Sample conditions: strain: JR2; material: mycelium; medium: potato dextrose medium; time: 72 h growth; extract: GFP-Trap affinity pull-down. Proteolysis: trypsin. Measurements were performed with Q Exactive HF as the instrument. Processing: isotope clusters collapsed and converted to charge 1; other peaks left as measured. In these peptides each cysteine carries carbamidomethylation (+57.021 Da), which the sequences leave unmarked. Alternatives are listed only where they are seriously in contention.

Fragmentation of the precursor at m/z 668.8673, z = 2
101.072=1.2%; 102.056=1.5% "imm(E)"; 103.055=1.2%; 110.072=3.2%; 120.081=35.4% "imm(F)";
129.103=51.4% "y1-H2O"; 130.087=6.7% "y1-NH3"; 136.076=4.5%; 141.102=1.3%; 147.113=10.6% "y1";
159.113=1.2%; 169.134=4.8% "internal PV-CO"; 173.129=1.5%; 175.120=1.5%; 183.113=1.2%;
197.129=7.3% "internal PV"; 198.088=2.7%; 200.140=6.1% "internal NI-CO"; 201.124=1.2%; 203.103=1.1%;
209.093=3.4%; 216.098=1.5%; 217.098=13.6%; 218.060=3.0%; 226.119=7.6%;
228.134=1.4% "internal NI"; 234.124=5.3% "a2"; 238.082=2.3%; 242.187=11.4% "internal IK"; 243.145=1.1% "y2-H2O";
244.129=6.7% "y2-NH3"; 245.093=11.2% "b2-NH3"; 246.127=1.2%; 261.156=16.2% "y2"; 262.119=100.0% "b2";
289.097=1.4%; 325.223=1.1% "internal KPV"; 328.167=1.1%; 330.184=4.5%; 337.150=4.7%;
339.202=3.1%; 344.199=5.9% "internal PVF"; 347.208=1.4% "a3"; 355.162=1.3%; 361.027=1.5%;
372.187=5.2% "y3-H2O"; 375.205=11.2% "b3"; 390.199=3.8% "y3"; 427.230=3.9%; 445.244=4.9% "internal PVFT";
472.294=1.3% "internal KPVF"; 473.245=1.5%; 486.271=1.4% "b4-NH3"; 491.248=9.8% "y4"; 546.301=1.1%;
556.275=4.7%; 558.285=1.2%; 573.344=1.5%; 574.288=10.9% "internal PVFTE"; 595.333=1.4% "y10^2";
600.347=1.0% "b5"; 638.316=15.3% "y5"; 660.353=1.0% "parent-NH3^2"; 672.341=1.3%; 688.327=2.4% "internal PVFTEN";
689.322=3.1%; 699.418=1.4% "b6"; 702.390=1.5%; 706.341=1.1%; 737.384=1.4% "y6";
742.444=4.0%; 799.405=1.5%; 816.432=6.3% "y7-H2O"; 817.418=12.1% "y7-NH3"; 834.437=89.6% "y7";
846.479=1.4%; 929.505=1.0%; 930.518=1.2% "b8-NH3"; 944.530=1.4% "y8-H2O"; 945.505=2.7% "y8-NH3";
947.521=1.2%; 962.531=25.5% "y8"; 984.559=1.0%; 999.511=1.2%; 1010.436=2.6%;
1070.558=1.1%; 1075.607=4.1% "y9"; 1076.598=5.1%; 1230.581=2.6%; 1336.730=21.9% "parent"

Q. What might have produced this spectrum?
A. FNIKPVFTENK (99%)

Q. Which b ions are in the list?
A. b2, b3, b5 and b6.

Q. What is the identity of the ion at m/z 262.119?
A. That's b2 at m/z 262.119, in other words the first 2 residues (FN), charge 1+.